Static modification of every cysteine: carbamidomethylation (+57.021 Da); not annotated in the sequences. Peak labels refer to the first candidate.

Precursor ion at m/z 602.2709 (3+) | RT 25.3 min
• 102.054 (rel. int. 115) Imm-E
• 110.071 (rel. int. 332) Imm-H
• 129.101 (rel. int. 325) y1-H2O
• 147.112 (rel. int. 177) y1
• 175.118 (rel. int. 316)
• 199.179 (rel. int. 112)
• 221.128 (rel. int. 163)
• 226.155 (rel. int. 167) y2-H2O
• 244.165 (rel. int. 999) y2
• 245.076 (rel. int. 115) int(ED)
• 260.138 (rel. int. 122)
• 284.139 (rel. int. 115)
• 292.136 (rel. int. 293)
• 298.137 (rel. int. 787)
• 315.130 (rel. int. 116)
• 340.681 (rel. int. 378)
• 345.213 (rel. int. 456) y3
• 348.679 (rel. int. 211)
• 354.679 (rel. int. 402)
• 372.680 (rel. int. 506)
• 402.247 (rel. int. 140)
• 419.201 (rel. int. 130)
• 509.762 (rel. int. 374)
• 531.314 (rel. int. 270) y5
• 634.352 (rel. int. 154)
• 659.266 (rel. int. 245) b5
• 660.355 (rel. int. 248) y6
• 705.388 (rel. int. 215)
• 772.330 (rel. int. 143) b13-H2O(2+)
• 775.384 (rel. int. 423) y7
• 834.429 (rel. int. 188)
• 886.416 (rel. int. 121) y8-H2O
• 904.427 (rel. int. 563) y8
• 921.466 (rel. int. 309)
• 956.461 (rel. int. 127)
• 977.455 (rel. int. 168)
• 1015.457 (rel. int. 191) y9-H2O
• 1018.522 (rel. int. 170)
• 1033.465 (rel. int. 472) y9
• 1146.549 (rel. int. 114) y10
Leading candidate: HKDMM[Oxidation]LEEDESVTPK [about even] / HKDM[Oxidation]MLEEDESVTPK [about even]
Protein match: Uncharacterized protein (TGME49_217680, S8EUV4) | Taxon: Toxoplasma gondii | Measured neutral mass: 1803.791 Da

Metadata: organism=Toxoplasma gondii ME49. Conditions of this sample: strain: ME49; extract: in-gel tryptic digest. Enzyme used for proteolysis: trypsin. Spectra were acquired on Orbitrap Eclipse.